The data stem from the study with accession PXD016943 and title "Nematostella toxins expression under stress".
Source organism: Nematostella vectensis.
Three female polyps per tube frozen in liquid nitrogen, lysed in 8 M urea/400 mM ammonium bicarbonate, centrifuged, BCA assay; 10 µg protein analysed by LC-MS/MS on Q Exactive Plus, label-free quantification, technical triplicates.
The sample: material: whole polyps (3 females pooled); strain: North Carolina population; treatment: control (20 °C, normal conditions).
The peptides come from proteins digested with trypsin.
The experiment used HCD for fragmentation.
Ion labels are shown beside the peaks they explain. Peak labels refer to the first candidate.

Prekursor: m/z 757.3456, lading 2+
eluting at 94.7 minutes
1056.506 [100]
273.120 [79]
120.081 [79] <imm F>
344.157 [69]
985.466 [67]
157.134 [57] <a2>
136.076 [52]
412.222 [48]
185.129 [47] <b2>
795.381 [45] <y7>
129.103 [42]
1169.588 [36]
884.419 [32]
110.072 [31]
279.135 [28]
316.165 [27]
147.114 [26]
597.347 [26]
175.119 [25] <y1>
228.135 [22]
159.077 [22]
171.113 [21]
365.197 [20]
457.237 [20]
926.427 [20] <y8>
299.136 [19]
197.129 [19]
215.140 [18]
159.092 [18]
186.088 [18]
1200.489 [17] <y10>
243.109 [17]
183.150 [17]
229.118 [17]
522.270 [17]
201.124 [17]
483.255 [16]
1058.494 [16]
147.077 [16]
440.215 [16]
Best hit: AIEC(cam)NMGFDAVMR
Estimated confidence: high, 90%
Modifications: carbamidomethylation on C4
Theoretical neutral mass: 1512.6523 Da
Mass error: +16.0 ppm
Share of listed intensity explained: 22%
Cleavages seen: 5 of 12
Species: Nematostella vectensis
Measured neutral mass: 1512.677 Da
Order not shown by the fragments: A1-I2, C4-N5, G7-M12